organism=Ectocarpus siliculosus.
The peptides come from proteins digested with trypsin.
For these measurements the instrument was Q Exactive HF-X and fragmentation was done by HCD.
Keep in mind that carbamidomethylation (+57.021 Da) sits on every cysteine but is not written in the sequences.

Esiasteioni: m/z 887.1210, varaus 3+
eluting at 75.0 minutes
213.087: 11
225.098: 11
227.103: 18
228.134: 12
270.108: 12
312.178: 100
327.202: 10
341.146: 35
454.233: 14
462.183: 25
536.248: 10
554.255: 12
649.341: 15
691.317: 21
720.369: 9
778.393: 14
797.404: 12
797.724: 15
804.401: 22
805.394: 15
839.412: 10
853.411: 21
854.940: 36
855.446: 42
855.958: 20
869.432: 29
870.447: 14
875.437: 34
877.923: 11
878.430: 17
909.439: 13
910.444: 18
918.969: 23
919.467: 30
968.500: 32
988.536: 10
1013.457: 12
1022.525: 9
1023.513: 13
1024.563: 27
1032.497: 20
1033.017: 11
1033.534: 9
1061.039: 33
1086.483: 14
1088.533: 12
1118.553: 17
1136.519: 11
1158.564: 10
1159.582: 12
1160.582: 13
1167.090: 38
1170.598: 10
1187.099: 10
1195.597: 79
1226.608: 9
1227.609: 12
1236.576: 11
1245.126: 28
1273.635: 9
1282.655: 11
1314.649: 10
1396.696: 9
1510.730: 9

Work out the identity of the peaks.
312.178 → y(2) +HR
691.317 → y(5) +TYD
804.401 → y(6) +L
875.437 → y(7) +A
1510.730 → y(12)
869.432 → y(14)++ +AR
918.969 → y(15)++ +V
968.500 → y(16)++ +V
1061.039 → y(18)++ +GQ
1118.553 → y(19)++ +D
1167.090 → y(20)++ +P
1195.597 → y(21)++ +G
1245.126 → y(22)++ +V
327.202 → b(4)
1158.564 → y(20)-NH3++
213.087 → internal PD
228.134 → internal QV
270.108 → internal GPD
919.467 → y(15)++ isotope

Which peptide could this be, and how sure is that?
AVVGPDGQVVARPMMYLALTYDHR
Reliability: 0.99
Not ruled out: none found

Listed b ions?
b4.

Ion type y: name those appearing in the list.
y2, y5, y6, y7, y12, y14, y15, y16, y18, y19, y20, y21 and y22.